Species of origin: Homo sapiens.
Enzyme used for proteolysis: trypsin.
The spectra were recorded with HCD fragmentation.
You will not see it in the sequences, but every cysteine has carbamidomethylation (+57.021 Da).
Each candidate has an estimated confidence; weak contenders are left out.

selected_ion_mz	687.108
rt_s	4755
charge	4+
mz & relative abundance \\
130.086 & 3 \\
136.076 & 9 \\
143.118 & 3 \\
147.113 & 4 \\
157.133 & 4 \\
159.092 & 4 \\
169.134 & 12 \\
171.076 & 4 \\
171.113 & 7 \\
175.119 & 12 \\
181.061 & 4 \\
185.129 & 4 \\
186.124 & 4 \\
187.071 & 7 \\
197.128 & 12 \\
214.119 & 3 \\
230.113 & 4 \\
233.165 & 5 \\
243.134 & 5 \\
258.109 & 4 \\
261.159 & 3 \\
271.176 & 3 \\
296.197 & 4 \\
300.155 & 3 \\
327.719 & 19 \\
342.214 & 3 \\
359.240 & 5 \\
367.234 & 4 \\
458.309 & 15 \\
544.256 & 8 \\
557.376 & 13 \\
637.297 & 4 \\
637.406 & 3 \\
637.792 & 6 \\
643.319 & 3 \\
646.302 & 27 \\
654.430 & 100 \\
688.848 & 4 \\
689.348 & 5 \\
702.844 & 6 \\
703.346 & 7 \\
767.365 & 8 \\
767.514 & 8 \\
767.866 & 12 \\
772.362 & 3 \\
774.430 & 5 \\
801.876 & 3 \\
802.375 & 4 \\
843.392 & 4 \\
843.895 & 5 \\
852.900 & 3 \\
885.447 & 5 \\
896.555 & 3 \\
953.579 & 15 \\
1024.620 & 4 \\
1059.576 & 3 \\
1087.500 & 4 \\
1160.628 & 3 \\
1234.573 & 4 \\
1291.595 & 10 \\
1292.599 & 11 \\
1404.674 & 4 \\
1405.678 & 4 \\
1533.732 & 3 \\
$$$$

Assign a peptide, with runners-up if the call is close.
(+42.01)-KTFSHELSDFGLESTAGEIPVVAIR
Match probability: 99%
Other candidates: none found

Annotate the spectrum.
| m/z | ion |
|---|---|
| 175.119 | y1 |
| 359.240 | y3 |
| 458.309 | y4 |
| 557.376 | y5 |
| 654.430 | y6 |
| 327.719 | y6^2 |
| 767.514 | y7 |
| 896.555 | y8 |
| 953.579 | y9 |
| 1024.620 | y10 |
| 171.113 | b1 |
| 643.319 | b5 |
| 772.362 | b6 |
| 885.447 | b7 |
| 1087.500 | b9 |
| 544.256 | b9^2 |
| 1234.573 | b10 |
| 1291.595 | b11 |
| 646.302 | b11^2 |
| 1404.674 | b12 |
| 702.844 | b12^2 |
| 1533.732 | b13 |
| 767.365 | b13^2 |
| 271.176 | y2-17 |
| 342.214 | y3-17 |
| 637.406 | y6-17 |
| 637.297 | b11-18^2 |
| 637.792 | b11-17^2 |
| 801.876 | b14-18^2 |
| 802.375 | b14-17^2 |
| 143.118 | a1 |
| 157.133 | internal-AI-28 |
| 169.134 | internal-PV-28 |
| 185.129 | internal-AI |
| 187.071 | internal-GE |
| 197.128 | internal-PV |
| 230.113 | internal-TAG |
| 243.134 | internal-EL |
| 258.109 | internal-AGE |
| 296.197 | internal-PVV |
| 300.155 | internal-GLE |
| 367.234 | internal-PVVA |
| 703.346 | b12^2 iso1 |
| 767.866 | b13^2 iso1 |
| 1292.599 | b11 iso1 |
| 1405.678 | b12 iso1 |

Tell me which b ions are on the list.
b1, b5, b6, b7, b9, b10, b11, b12 and b13.